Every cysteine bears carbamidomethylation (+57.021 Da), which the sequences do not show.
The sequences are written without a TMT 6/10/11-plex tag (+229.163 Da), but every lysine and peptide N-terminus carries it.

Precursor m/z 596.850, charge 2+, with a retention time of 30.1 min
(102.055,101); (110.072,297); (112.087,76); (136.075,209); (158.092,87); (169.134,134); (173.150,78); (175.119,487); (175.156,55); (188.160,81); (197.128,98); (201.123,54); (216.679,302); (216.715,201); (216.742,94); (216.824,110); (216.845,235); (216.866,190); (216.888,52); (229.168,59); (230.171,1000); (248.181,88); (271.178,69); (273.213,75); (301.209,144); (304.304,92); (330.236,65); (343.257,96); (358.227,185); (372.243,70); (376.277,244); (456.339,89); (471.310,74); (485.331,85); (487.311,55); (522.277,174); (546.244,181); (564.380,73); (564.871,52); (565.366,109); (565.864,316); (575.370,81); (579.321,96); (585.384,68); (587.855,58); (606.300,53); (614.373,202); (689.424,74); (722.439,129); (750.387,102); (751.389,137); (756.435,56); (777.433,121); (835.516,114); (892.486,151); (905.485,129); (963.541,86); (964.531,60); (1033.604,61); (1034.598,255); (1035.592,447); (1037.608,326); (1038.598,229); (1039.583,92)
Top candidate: AAIEYQLR - high
Mods: only the fixed ones
Calculated mass: 1191.6815 Da
Intensity explained: 33%
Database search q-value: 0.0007
Peak identities: 102.055 = E immonium; 112.087 = R-NH3 immonium; 136.075 = Y immonium; 158.092 = y1-NH3; 175.119 = y1; 230.171 = intact tag; 271.178 = y2-NH3; 273.213 = a1; 301.209 = b1; 372.243 = b2; 485.331 = b3; 579.321 = y4; 614.373 = b4; 777.433 = b5; 892.486 = y7; 905.485 = b6

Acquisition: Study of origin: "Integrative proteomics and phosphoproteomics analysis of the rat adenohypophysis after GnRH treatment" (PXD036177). Origin (species): Rattus norvegicus. Sample details: material: adenohypophysis; multiplexed conditions: negative control and GnRH (gonadorelin) treated. The peptides come from proteins digested with trypsin. Instrument and fragmentation method: Q Exactive HF, HCD.